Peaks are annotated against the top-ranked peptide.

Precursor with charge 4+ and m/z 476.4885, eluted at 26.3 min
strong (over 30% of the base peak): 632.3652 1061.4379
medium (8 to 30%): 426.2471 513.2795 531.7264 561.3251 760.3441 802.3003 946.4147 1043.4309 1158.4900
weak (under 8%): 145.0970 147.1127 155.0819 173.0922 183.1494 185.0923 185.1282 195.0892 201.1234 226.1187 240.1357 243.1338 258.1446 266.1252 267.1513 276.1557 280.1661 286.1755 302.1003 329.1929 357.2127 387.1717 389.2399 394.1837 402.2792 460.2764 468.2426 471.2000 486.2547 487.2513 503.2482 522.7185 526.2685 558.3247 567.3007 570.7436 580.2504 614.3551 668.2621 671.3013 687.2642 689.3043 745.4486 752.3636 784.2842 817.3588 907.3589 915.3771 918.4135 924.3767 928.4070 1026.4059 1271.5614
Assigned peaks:
y1	147.1127
y2	276.1557
y3	389.2399
y4	460.2764
y5	561.3251
y6	632.3652
y7	745.4486
b2	266.1252
b3	394.1837
b6	689.3043
b7	760.3441
b9	946.4147
b10	1061.4379
b11	1158.4900
b12	1271.5614
y2-18	258.1446
y6-18	614.3551
b6-18	671.3013
b9-18	928.4070
b10-18	1043.4309
b11-18^2	570.7436
a9	918.4135
int. AT-28	145.0970
int. AT-18	155.0819
int. AT	173.0922
int. LA	185.1282
int. LE	243.1338
int. LAT	286.1755
int. GED	302.1003
int. LATA	357.2127
Best candidate: HQQHTGAGEDPLATALEK (prob. 0.99)
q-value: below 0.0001 | Protein: BAR domain-containing protein (SMACR_12585, A0A8S9A0N5) | Protein's organism: Sordaria macrospora | Termini: one end was not made by the enzyme | Order taken from the database: H1-Q2, H4-G6, G8-E9

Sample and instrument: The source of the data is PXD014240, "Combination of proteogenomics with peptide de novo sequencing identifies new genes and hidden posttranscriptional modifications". The sample comes from Sordaria macrospora. The sample: strain: R19027 (wild type); genotype: wild type; genome: PRJNA391581; material: mycelium; time: 7 days; medium: BMM liquid medium; method: trypsin digestion, pH 8. The peptides result from digestion with trypsin.